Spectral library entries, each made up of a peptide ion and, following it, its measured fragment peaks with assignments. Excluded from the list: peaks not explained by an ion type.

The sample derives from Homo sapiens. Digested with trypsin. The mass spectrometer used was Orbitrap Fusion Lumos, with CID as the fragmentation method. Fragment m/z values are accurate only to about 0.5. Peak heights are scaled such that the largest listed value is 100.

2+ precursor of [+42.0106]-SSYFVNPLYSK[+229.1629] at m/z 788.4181
376.24 35 y1
380.12 9 b3
463.25 36 y2
464.15 8 y2 iso1
527.24 43 b4
626.28 75 b5 or y3
739.48 7 y4
740.44 14 b6
779.39 13 parent-H2O^2
836.52 56 y5
837.51 11 y5 iso1
950.50 100 y6
951.57 22 y6 iso1
1049.59 11 y7
1113.47 32 b9
1114.42 7 b9 iso1
1196.62 8 y8
1200.53 20 b10
Conf.: 99%

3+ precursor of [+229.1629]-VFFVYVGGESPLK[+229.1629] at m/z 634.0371
293.82 23 y3^2
337.22 16 y4^2
376.30 39 y1
421.40 5 y6-H2O^2
430.32 15 y6^2
443.33 10 b5^2
449.86 8 y7-H2O^2
458.91 8 y7^2
489.37 11 y2
492.93 26 b6^2
499.40 5 y8-H2O^2
508.54 6 y8^2
521.37 20 b7^2
549.89 15 b8^2
568.47 4 y3-H2O
581.03 6 y9-H2O^2
586.37 100 y3
587.27 15 y3 iso1
614.50 37 b9^2
628.19 25 parent-H2O^3
649.02 5 b10-H2O^2
657.96 93 b10^2
673.39 25 y4
674.38 8 y4 iso1
722.44 14 b4
763.05 23 b12^2
859.55 5 y6
885.51 21 b5
886.52 7 b5 iso1
916.55 6 y7
984.68 23 b6
985.59 9 b6 iso1
1041.65 11 b7
1042.69 5 b7 iso1
1227.76 4 b9
1314.77 11 b10
Conf.: 99%

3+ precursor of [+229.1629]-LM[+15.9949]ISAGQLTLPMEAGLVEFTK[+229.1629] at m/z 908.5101
376.29 33 y1
477.36 11 y2
624.36 22 y3
753.41 23 y4
754.31 11 y4 iso1
842.45 17 b14-H2O^2
851.49 18 b14^2
852.60 29 y5
880.28 24 b15^2
936.71 28 b16^2
946.51 11 b7
986.13 58 b17^2
1004.66 18 y7-H2O
1022.64 16 y7
1050.65 13 b18^2
1160.75 13 b9
1174.79 34 b20^2
1191.16 14 y20^2
1255.74 14 b10-H2O
1273.81 100 b10
1274.87 14 b10 iso1
1450.80 15 y11
Conf.: 99%